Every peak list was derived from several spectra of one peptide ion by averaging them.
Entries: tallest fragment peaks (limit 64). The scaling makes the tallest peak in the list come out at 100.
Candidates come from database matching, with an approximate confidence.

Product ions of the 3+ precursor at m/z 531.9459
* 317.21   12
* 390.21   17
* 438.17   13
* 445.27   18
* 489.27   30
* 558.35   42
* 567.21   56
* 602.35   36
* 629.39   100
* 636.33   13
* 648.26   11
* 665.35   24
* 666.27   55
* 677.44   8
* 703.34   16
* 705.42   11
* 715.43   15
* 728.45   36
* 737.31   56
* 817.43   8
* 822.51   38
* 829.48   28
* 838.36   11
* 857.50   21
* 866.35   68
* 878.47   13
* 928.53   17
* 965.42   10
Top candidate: DGHQEVAEVALQLGK
P(correct): 0.99
Molecular formula: C68H112N20O24
Bond coverage: 9 of 14
Stretches of unproven order: D1-Q4, L13-K15
What each peak is:
* 317.21   12 [y3]
* 390.21   17 [unassigned]
* 438.17   13 [b4]
* 445.27   18 [y4]
* 489.27   30 [unassigned]
* 558.35   42 [y5]
* 567.21   56 [b5]
* 602.35   36 [unassigned]
* 629.39   100 [y6]
* 636.33   13 [unassigned]
* 648.26   11 [b6-H2O]
* 665.35   24 [unassigned]
* 666.27   55 [b6]
* 677.44   8 [unassigned]
* 703.34   16 [unassigned]
* 705.42   11 [unassigned]
* 715.43   15 [unassigned]
* 728.45   36 [y7]
* 737.31   56 [b7]
* 817.43   8 [unassigned]
* 822.51   38 [unassigned]
* 829.48   28 [unassigned]
* 838.36   11 [a8]
* 857.50   21 [y8]
* 866.35   68 [b8]
* 878.47   13 [unassigned]
* 928.53   17 [y9]
* 965.42   10 [b9]

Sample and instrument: Source organism: Zea mays. Fragment ions were generated by CID.